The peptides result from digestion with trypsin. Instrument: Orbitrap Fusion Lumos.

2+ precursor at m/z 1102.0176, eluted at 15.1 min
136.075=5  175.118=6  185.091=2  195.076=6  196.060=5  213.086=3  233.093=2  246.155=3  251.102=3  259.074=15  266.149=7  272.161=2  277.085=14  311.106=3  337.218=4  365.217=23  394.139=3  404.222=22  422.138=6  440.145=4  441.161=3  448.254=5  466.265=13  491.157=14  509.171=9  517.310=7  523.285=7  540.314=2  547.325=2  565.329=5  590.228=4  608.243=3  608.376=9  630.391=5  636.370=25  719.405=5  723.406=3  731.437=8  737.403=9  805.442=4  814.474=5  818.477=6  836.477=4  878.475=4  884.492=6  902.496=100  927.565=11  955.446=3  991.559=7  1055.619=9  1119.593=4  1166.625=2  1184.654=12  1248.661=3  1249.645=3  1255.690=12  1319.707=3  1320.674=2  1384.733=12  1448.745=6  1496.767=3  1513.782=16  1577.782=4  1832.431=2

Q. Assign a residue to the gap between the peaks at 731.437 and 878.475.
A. The spacing of 147.038 matches methionine (M) with oxidation, whose residue mass is 147.035.

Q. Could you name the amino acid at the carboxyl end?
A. The residue is arginine (R).

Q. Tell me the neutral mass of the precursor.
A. Applying (m/z − 1.00728) × 2 yields 2202.021 Da.

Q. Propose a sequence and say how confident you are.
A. EM[Oxidation]YSVEEAEQLM[Oxidation]TLISAAR
Est. probability: 0.99

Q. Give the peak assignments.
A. {"imm. Y": 136.075, "y1": 175.118, "b2-CH4SO": 213.086, "y2": 246.155, "b2-H2O": 259.074, "internal-ISA": 272.161, "b2": 277.085, "y4": 404.222, "b3-H2O": 422.138, "b3": 440.145, "b4-H2O": 509.171, "y5": 517.310, "b5-H2O": 608.243, "y6": 630.391, "y7": 731.437, "y8-CH4SO": 814.474, "y8": 878.475, "y9-CH4SO": 927.565, "y17-NH3^2": 955.446, "y9": 991.559, "y10-CH4SO": 1055.619, "y11-CH4SO": 1184.654, "y11": 1248.661, "y12-CH4SO": 1255.690, "y12": 1319.707, "y13-CH4SO": 1384.733, "y13": 1448.745, "y14-CH4SO": 1513.782, "y14": 1577.782}

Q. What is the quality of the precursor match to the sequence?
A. The calculated m/z equals 1102.0165; accordingly, the error equals +1.0 ppm.

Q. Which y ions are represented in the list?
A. y1, y2, y4, y5, y6, y7, y8, y9, y11, y12, y13 and y14.

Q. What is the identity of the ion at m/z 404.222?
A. m/z 404.222 is labelled y4, which refers to the last 4 residues (SAAR), charge 1+.